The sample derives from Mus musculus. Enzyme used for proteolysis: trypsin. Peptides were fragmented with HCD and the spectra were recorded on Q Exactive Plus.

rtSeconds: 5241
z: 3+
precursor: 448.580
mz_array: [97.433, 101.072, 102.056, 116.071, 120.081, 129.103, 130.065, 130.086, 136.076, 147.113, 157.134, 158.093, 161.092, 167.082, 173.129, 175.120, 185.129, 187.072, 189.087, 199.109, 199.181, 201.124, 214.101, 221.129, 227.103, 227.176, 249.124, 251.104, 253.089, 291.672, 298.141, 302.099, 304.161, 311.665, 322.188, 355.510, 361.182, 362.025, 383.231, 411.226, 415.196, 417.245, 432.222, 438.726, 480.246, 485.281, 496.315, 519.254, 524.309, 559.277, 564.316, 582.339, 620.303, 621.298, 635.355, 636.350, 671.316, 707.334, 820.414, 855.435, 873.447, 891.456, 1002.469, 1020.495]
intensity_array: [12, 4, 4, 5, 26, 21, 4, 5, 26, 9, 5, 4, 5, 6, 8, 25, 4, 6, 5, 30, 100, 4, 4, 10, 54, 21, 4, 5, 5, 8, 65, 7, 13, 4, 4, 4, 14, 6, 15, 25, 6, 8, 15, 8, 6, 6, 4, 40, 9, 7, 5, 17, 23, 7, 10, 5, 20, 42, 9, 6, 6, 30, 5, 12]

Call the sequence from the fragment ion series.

The precursor appears at m/z 448.580 with charge 3+; its neutral mass is 1342.718 Da.

y series, C-terminal end first, starting from the mass of water plus a proton (19.018):
y1 175.120: +156.102 = R
y2 304.161: +129.041 = E
y3 432.222: +128.061 = Q
y4 519.254: +87.032 = S
y5 620.303: +101.049 = T
y6 707.334: +87.031 = S
y7 820.414: +113.080 = L/I
y8 891.456: +71.042 = A
y9 1020.495: +129.039 = E
Spacing between the final y ion and MH+: 323.23 = an open gap

We read the b series from the N-terminus, starting from a proton (1.007):
b2 227.176: +226.169 = a mass that would fit L/I + L/I
b ion 524.309: +297.133 = an open gap

Given the precursor mass, the b ion at 227.176 and the y ion at 1020.495 break bonds that are 97.06 apart: P

Sequence with mass gaps: {226.169}PEALSTSQER. L stands for leucine or isoleucine, which have the same mass.

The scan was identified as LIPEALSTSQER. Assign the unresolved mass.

226.169: LI, 226.168 by calculation
Total: 1342.709 Da calculated, 1342.718 Da from the precursor.

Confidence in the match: confident, 99%
Peaks accounted for: 101.07 imm. Q | 102.06 imm. E | 157.13 internal AL-CO | 158.09 y1-NH3 | 161.09 internal ST-CO | 173.13 internal LS-CO | 175.12 y1 | 185.13 internal AL | 189.09 internal ST | 199.11 internal PE-CO | 199.18 a2 | 201.12 internal LS | 227.10 internal PE | 227.18 b2 | 298.14 internal PEA | 304.16 y2 | 411.23 internal IPEA | 415.20 y3-NH3 | 432.22 y3 | 496.32 a5 | 519.25 y4 | 524.31 b5 | 559.28 y10^2 | 620.30 y5 | 707.33 y6 | 820.41 y7 | 873.45 y8-H2O | 891.46 y8 | 1020.50 y9